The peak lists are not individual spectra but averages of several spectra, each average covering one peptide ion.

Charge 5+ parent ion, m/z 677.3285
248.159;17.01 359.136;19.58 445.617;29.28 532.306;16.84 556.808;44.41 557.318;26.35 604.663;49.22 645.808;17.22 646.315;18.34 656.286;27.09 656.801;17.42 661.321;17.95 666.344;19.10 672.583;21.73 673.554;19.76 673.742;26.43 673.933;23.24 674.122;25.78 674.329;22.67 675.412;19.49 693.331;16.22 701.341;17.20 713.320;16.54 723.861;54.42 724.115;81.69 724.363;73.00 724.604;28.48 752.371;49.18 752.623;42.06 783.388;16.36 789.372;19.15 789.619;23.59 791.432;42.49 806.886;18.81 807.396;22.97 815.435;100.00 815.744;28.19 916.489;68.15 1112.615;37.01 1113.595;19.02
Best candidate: GTAM(ox)NPVDHPHGGGEGRN(deam)FGKHPVTPWGVQTK (prob. 0.35); or GTAM(ox)N(deam)PVDHPHGGGEGRNFGKHPVTPWGVQTK (prob. 0.20)
Peaks accounted for, taking the likeliest candidate:
248.159;17.01[y(2)] 359.136;19.58[b(4)-H2O] 445.617;29.28[?] 532.306;16.84[y(5)] 556.808;44.41[y(10)++] 557.318;26.35[y(10)++ isotope] 604.663;49.22[?] 645.808;17.22[?] 646.315;18.34[?] 656.286;27.09[?] 656.801;17.42[?] 661.321;17.95[?] 666.344;19.10[?] 672.583;21.73[?] 673.554;19.76[?] 673.742;26.43[precursor-H2O^5] 673.933;23.24[precursor-NH3^5] 674.122;25.78[?] 674.329;22.67[?] 675.412;19.49[?] 693.331;16.22[?] 701.341;17.20[y(6)-NH3] 713.320;16.54[?] 723.861;54.42[?] 724.115;81.69[?] 724.363;73.00[?] 724.604;28.48[?] 752.371;49.18[?] 752.623;42.06[?] 783.388;16.36[?] 789.372;19.15[?] 789.619;23.59[?] 791.432;42.49[y(14)++] 806.886;18.81[?] 807.396;22.97[?] 815.435;100.00[y(7)] 815.744;28.19[?] 916.489;68.15[y(8)] 1112.615;37.01[y(10)] 1113.595;19.02[?]

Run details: Origin (species): Escherichia coli. Fragmentation = HCD.